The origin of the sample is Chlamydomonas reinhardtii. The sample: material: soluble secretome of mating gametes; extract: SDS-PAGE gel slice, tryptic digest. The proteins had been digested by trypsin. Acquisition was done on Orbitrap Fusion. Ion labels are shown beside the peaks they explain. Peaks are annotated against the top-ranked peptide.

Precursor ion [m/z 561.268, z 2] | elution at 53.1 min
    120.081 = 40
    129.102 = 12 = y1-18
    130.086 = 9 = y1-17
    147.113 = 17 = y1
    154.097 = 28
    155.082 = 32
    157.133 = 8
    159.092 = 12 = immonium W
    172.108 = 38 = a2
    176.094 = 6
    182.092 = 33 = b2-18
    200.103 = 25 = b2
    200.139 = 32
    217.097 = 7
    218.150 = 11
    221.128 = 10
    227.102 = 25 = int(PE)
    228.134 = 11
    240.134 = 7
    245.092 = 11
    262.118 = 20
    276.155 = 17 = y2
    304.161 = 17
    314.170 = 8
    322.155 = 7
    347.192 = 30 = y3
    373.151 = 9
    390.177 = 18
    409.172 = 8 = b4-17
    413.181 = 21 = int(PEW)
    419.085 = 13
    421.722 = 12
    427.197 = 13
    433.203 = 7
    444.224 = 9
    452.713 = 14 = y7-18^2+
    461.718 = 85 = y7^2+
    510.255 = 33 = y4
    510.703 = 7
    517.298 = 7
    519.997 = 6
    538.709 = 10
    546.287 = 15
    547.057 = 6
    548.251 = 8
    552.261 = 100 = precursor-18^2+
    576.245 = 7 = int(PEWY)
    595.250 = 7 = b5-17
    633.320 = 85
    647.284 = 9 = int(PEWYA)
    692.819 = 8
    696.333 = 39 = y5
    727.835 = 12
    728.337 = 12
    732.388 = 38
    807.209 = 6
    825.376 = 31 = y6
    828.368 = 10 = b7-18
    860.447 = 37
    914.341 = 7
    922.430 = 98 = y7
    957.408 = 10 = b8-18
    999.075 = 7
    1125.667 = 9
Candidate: QAPEWYAEK [99%]
PTMs: none; Chemical formula: C52H72N12O16; Calculated monoisotopic mass: 1120.5189 Da; Intensity explained: 53%; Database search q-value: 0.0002; From protein: monodehydroascorbate reductase (NADH) (CHLRE_17g712100v5, A0A2K3CPN0); Protein positions: 74-82; Protein's organism: Chlamydomonas reinhardtii; Residues whose order the peaks leave open: Q1-A2